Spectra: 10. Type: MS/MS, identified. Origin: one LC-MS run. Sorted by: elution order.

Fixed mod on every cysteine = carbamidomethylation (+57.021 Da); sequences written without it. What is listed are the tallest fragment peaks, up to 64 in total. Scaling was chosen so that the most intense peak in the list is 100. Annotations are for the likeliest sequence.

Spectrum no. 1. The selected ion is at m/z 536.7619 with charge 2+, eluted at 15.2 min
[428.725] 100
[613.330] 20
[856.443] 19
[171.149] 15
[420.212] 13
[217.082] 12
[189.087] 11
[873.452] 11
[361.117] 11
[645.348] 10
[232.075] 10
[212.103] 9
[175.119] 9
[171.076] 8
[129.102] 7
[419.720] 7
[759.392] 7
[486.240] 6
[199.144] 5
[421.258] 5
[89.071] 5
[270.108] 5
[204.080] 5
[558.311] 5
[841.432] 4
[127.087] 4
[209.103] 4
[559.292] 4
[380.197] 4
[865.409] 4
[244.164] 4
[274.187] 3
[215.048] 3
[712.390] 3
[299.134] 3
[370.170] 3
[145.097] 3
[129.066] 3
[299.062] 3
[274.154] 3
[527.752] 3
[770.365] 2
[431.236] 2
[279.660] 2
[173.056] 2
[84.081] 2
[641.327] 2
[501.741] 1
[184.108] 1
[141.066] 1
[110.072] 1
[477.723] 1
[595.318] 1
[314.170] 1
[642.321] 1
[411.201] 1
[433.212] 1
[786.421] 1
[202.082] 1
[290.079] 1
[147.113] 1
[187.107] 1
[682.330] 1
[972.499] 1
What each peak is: imm(H) at 110.07, y1 at 175.12, internal PN-28 at 184.11, a2 at 189.09, internal NS at 202.08, internal PN at 212.10, b2 at 217.08, y2 at 274.19, y4^2 at 279.66, internal PNS at 299.13, y5-18^2 at 314.17, y6^2 at 380.20, y7-18^2 at 419.72, y7-17^2 at 420.21, y3 at 421.26, y7^2 at 428.73, y8-17^2 at 477.72, y8^2 at 486.24, precursor-18^2 at 527.75, y4 at 558.31, y5 at 645.35, internal PNSHFV at 682.33, y6 at 759.39, y7 at 856.44
Candidate sequences:
#1 TDPNSHFVR: 99%
Backbone bonds with an ion: 8 of 8

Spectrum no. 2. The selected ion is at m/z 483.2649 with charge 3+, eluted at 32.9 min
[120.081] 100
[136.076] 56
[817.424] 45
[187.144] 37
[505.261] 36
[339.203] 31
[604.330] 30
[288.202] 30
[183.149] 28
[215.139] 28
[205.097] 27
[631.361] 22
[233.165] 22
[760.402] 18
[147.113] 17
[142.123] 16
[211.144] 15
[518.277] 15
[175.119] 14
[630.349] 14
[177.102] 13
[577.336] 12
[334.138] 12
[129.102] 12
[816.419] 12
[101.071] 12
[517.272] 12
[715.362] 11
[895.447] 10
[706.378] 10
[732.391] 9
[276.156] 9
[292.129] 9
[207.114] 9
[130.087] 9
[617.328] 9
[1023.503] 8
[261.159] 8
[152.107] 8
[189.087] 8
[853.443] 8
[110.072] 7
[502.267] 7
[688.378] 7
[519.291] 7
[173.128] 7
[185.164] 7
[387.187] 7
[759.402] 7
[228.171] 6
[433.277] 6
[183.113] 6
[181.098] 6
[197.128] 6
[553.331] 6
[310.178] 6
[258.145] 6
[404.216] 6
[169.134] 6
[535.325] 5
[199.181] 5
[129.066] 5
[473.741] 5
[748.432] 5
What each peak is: imm(Q) at 101.07, y1-18 at 129.10, y1-17 at 130.09, imm(Y) at 136.08, y1 at 147.11, a2 at 187.14, b2-18 at 197.13, b2 at 215.14, y2-18 at 258.15, y2 at 276.16, internal PLQ at 339.20, y3-17 at 387.19, y3 at 404.22, internal PLQY at 502.27, y4 at 505.26, b5-18 at 535.33, b5 at 553.33, y5 at 604.33, y10^2 at 617.33, y6-17 at 715.36, y6 at 732.39, y7 at 895.45, y8 at 1023.50
Candidate sequences:
#1 LTPLQYQVTQEK: 99%
Backbone bonds with an ion: 9 of 11

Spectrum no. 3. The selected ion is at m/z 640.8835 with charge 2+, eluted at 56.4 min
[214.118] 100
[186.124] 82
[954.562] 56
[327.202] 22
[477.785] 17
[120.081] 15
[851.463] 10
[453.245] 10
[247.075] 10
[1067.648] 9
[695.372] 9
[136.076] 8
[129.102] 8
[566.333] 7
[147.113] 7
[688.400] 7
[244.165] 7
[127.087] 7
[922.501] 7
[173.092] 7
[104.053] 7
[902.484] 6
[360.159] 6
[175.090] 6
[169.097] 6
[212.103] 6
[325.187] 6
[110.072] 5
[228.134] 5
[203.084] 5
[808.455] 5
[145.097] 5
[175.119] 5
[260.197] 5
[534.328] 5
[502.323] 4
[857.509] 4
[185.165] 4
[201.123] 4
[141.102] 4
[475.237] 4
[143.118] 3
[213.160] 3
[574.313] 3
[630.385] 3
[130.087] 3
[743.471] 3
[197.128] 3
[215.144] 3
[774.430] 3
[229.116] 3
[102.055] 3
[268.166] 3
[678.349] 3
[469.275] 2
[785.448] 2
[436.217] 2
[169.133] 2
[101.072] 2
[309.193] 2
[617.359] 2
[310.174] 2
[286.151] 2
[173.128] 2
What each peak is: imm(Q) at 101.07, imm(E) at 102.06, y1-18 at 129.10, y1-17 at 130.09, y1 at 147.11, internal VI-28 at 185.17, a2 at 186.12, internal PN at 212.10, internal VI at 213.16, b2 at 214.12, internal NL at 228.13, y2 at 260.20, b3-18 at 309.19, b3-17 at 310.17, internal IPN at 325.19, b3 at 327.20, internal PNLQ at 453.25, y8-17^2 at 469.28, y8^2 at 477.79, y4 at 502.32, y9^2 at 534.33, internal PNLQI at 566.33, y5 at 630.39, internal PNLQIE at 695.37, y6 at 743.47, y7 at 857.51, y8 at 954.56, y9 at 1067.65
Candidate sequences:
#1 NVIPNLQIEIK: 99%
Backbone bonds with an ion: 8 of 10
Probably mixed in: MDLAYAEIISR/2 at m/z 641.33, with y1 at 175.12, b2 at 247.08, b3 at 360.16, y5 at 617.36, y6 at 688.40, y7 at 851.46, y8 at 922.50

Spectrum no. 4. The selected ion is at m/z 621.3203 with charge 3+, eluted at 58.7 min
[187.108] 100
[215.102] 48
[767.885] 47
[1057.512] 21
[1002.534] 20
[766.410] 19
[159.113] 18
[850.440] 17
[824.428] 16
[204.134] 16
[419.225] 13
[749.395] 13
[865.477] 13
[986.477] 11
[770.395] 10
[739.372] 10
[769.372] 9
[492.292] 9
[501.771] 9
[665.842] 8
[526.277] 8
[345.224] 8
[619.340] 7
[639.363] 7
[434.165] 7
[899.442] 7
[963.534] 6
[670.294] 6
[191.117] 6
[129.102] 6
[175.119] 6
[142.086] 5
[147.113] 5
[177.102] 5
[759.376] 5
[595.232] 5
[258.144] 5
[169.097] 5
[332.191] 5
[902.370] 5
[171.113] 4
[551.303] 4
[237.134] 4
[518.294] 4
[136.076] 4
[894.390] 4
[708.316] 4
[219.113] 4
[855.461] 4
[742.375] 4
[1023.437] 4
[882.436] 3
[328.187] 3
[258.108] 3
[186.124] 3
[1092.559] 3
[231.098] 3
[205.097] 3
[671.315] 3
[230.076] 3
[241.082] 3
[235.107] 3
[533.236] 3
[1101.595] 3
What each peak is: y1-18 at 129.10, y1 at 147.11, internal IG at 171.11, internal GF-28 at 177.10, y2-18 at 186.12, a2 at 187.11, y2 at 204.13, internal GF at 205.10, b2 at 215.10, internal ND at 230.08, internal VH at 237.13, b3 at 328.19, y3 at 332.19, y4 at 419.23, internal GFND at 434.17, y9^2 at 501.77, y5 at 518.29, y10^2 at 551.30, y6 at 619.34, y12^2 at 665.84, y13^2 at 739.37, y14-17^2 at 759.38, y7 at 766.41, y14^2 at 767.89, y15^2 at 824.43, y8 at 865.48, y9 at 1002.53, y10 at 1101.60
Candidate sequences:
#1 DVIGFNDVHVFTVSQGK: 99%
Backbone bonds with an ion: 14 of 16
Probably mixed in: VDATEEQELTEQFGIR/3 at m/z 622.30, with y1 at 175.12, y3 at 345.22, y4 at 492.29, y6 at 749.40, y7 at 850.44, b8 at 902.37

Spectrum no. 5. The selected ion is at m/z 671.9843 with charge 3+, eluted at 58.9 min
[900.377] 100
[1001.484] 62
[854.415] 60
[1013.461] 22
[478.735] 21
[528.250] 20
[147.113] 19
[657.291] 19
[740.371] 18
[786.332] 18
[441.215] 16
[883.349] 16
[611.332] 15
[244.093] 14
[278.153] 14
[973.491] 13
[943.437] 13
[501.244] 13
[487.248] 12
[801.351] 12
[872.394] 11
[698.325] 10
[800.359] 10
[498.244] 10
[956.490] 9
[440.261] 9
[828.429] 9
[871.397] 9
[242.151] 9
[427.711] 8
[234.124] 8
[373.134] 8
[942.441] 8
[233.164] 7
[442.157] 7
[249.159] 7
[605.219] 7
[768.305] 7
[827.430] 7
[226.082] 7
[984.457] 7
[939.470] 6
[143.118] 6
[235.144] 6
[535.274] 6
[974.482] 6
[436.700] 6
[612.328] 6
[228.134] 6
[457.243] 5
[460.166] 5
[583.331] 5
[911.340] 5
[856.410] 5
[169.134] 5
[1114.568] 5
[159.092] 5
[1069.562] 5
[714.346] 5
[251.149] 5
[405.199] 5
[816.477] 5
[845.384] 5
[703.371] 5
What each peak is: y1 at 147.11, internal EN-18 at 226.08, internal IN at 228.13, internal EN at 244.09, y2 at 278.15, internal NEE at 373.13, b8^2 at 427.71, y3 at 441.22, internal NEES at 460.17, b5 at 498.24, b9^2 at 501.24, y4 at 528.25, a6 at 583.33, b6 at 611.33, y5 at 657.29, b7 at 740.37, y6 at 786.33, b8 at 854.42, y7-17 at 883.35, y7 at 900.38, a9 at 973.49, b9-17 at 984.46, b9 at 1001.48, y8 at 1013.46, b10 at 1114.57
Candidate sequences:
#1 GVFHGIENFINEESYMK: 99%
Backbone bonds with an ion: 12 of 16

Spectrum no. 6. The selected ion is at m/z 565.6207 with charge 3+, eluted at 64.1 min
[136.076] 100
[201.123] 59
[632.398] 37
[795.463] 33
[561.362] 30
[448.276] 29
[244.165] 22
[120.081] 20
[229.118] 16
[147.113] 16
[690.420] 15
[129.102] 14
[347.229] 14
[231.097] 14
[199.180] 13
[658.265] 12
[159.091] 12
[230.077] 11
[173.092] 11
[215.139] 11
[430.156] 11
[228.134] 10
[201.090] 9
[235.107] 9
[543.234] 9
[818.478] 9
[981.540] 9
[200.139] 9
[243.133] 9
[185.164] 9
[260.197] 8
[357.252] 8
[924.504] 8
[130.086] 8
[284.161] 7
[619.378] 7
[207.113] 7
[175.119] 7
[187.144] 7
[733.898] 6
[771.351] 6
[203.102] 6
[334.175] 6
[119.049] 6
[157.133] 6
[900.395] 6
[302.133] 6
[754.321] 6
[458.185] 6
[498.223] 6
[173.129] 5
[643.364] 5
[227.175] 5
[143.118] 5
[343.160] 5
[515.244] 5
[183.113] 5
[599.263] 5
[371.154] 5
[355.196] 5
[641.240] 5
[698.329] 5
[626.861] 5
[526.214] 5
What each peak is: y1-18 at 129.10, y1-17 at 130.09, imm(Y) at 136.08, y1 at 147.11, a2 at 173.09, internal SI-28 at 173.13, internal SI-18 at 183.11, internal IT-28 at 187.14, internal NI-28 at 200.14, b2 at 201.09, internal SI at 201.12, internal YA-28 at 207.11, internal IT at 215.14, internal NI at 228.13, internal ID at 229.12, internal DN at 230.08, internal YA at 235.11, internal LE at 243.13, y2 at 260.20, internal DNI at 343.16, y3 at 347.23, b4 at 430.16, y4 at 448.28, internal DNID at 458.19, b5-17 at 526.21, y5 at 561.36, y6 at 632.40, b6-17 at 641.24, b6 at 658.27, b7-17 at 754.32, b7 at 771.35, y7 at 795.46, b8 at 900.40, y8 at 924.50
Candidate sequences:
#1 AEDNIDLEYAITSIK: 99%
Backbone bonds with an ion: 11 of 14

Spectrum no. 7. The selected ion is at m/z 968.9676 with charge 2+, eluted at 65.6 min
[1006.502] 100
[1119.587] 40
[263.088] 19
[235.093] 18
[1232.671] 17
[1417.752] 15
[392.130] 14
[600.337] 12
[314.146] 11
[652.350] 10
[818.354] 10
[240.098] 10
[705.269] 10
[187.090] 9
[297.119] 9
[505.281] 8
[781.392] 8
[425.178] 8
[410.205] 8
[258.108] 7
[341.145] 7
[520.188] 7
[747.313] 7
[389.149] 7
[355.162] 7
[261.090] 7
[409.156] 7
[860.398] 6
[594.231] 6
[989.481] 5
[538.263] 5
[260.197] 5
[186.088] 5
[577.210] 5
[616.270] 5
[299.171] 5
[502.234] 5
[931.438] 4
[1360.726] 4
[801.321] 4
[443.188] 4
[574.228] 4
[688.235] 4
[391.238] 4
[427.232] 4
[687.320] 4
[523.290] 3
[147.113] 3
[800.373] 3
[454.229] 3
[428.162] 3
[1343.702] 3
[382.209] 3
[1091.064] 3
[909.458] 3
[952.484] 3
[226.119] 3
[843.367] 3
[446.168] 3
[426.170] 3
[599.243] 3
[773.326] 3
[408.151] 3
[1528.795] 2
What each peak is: y1 at 147.11, internal QG at 186.09, internal PQ at 226.12, a2 at 235.09, internal EQ-18 at 240.10, internal EQ at 258.11, y2 at 260.20, internal ME at 261.09, b2 at 263.09, internal GQI at 299.17, internal QGQ at 314.15, internal PQE at 355.16, internal MEQ at 389.15, y3 at 391.24, b3 at 392.13, internal QGQI at 427.23, internal EQGQ at 443.19, internal MEQG at 446.17, y4 at 505.28, b4 at 520.19, b5 at 577.21, internal PQEFN at 616.27, y5 at 652.35, b6 at 705.27, internal PQEFNM at 747.31, y6 at 781.39, b7-17 at 801.32, b7 at 818.35, y7 at 909.46, b8 at 931.44, y8-17 at 989.48, y8 at 1006.50, y9 at 1119.59, y10 at 1232.67, y11-17 at 1343.70, y11 at 1360.73, y12 at 1417.75, y13-17 at 1528.80
Candidate sequences:
#1 MMEQGQILPQEFNMLK: 99%
Backbone bonds with an ion: 14 of 15

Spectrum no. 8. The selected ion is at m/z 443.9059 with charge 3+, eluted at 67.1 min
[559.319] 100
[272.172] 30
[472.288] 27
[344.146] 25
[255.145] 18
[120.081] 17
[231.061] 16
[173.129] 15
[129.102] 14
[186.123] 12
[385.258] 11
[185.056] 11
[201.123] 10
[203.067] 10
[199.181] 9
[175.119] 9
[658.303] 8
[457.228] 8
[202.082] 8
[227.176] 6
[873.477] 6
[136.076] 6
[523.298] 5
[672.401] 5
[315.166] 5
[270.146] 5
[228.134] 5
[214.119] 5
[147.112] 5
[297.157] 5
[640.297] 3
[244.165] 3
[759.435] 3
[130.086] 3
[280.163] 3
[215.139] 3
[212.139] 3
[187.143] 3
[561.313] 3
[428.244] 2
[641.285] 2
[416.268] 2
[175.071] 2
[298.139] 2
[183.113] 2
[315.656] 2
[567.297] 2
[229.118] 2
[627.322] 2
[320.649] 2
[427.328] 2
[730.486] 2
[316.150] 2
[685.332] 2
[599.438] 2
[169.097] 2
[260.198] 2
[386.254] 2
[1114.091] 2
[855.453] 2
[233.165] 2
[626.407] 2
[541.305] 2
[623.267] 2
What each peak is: internal SL-28 at 173.13, internal SS at 175.07, y1 at 175.12, internal SL-18 at 183.11, internal LL-28 at 199.18, internal SL at 201.12, internal NS at 202.08, a2 at 203.07, internal LL at 227.18, y4-17^2 at 228.13, internal DL at 229.12, b2 at 231.06, y2-17 at 255.15, y2 at 272.17, y5^2 at 280.16, internal LNS-18 at 297.16, internal LNS at 315.17, a3 at 316.15, b3 at 344.15, y3 at 385.26, b4 at 457.23, y4 at 472.29, y5-18 at 541.31, y5 at 559.32, b6-18 at 640.30, b6 at 658.30, y6 at 672.40, y7 at 759.44, y8 at 873.48
Candidate sequences:
#1 DDLLNSLSSIPR: 99%
Backbone bonds with an ion: 10 of 11

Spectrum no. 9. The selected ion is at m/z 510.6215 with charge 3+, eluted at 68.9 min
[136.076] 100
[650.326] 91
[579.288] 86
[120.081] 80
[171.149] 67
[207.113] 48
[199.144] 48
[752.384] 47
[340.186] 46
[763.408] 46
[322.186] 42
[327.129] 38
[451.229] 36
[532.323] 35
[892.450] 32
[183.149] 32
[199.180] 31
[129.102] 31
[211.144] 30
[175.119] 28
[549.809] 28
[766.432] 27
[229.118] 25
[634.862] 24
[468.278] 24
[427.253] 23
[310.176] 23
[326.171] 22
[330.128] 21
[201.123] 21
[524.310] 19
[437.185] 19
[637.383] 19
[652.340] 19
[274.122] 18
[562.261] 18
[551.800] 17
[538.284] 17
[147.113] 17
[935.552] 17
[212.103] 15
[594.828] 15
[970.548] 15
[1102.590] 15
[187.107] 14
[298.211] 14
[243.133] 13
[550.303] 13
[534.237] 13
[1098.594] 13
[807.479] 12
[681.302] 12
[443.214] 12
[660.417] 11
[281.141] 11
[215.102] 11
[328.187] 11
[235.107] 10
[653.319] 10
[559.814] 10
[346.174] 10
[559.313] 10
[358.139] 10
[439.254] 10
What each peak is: imm(F) at 120.08, y1-18 at 129.10, imm(Y) at 136.08, y1 at 147.11, a2 at 199.18, y2 at 310.18, y8^2 at 559.31, y8^2 M+1 at 559.81, y9^2 at 594.83, y10^2 at 652.34, y7 at 970.55
Candidate sequences:
#1 LLDAFFIRPFYK: 99%
Backbone bonds with an ion: 6 of 11

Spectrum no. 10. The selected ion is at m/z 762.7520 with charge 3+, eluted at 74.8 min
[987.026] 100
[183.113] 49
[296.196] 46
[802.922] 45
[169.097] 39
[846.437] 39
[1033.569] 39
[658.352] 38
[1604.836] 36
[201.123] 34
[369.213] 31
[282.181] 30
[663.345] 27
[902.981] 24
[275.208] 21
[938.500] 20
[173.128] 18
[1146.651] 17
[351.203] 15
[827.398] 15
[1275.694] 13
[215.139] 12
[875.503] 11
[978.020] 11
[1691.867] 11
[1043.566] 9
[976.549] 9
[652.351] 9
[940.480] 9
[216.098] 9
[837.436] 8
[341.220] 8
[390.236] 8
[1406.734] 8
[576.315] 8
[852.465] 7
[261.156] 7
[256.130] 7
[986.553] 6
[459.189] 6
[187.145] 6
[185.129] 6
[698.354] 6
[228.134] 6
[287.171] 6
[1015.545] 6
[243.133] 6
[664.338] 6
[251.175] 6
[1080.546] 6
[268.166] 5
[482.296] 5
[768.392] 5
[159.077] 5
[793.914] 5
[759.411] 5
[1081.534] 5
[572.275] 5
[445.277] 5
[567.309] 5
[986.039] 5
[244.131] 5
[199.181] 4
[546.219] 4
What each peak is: internal GT at 159.08, internal PA at 169.10, a2 at 173.13, b2-18 at 183.11, internal AL at 185.13, internal TL-28 at 187.15, b2 at 201.12, internal TL at 215.14, internal EL at 243.13, internal DK at 244.13, y2 at 275.21, internal LPA at 282.18, b3-18 at 296.20, internal PALS at 369.21, y3 at 390.24, internal PTME at 459.19, b5 at 482.30, internal PTMEL at 572.28, y4 at 576.32, y18^3 at 658.35, y5 at 663.35, y14-18^2 at 793.91, y14^2 at 802.92, y15-18^2 at 837.44, y15^2 at 846.44, y7 at 875.50, y16^2 at 902.98, y17^2 at 938.50, y8 at 976.55, y18-18^2 at 978.02, y18^2 at 987.03, y9 at 1033.57, y19^2 at 1043.57, y10 at 1146.65, y11 at 1275.69, y12 at 1406.73, y14 at 1604.84, y15 at 1691.87
Candidate sequences:
#1 VTLPALSPTMELGTIVSWDKK: 99%
Backbone bonds with an ion: 16 of 20

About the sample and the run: Organism(s): Psylliodes chrysocephalus. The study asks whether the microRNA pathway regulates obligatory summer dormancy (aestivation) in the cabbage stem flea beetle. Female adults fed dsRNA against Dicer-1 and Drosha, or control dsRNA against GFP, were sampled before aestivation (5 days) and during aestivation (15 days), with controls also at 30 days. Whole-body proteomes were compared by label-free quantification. Sample conditions: material: whole body, adult females (pool of 4). Digestion was done with trypsin. The instrument was Q Exactive, and the fragmentation method was HCD.